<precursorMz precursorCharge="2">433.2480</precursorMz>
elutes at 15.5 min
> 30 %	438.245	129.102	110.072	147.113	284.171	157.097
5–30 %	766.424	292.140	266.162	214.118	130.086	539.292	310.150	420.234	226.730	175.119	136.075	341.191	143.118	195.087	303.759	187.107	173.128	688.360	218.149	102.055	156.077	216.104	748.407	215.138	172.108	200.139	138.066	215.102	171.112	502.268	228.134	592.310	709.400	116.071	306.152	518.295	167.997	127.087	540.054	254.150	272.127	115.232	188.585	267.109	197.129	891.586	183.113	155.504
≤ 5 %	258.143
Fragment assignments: {"147.113": "y1", "284.171": "y2", "341.191": "y3", "438.245": "y4", "539.292": "y5", "709.400": "y7", "766.424": "y8", "157.097": "b2", "214.118": "b3", "130.086": "y1-NH3", "266.162": "y2-H2O", "420.234": "y4-H2O", "748.407": "y8-H2O", "129.102": "a2", "143.118": "internal-GL-CO", "171.112": "internal-GL", "195.087": "internal-GH", "197.129": "internal-LT-H2O", "215.138": "internal-LT", "228.134": "internal-GGL", "292.140": "internal-PGH", "110.072": "immonium H"}
Best candidate: VGGLTPGHK
Estimated probability: 99%
Modifications: none
Molecular formula: C38H64N12O11
Theoretical neutral mass: 864.4818 Da
Mass error: -0.4 ppm
Matched intensity: 67%
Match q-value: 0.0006
Protein's organism: Drosophila melanogaster
Observed mass: 864.481 Da

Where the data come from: This one is from Drosophila melanogaster. The study asks how Drosophila Neuroligin 2 (DNlg2) controls F-actin assembly at the neuromuscular junction. Mass spectrometry was used to find DNlg2-interacting proteins. One experiment used GFP-Trap pull-down of EGFP-tagged DNlg2 against a GFP-only control. The other used GST pull-downs of the extracellular and intracellular DNlg2 fragments incubated with adult fly head lysate. The sample: extract: affinity pull-down. Cleavage enzyme: trypsin. The measurements used Q Exactive as the mass spectrometer and HCD for fragmentation.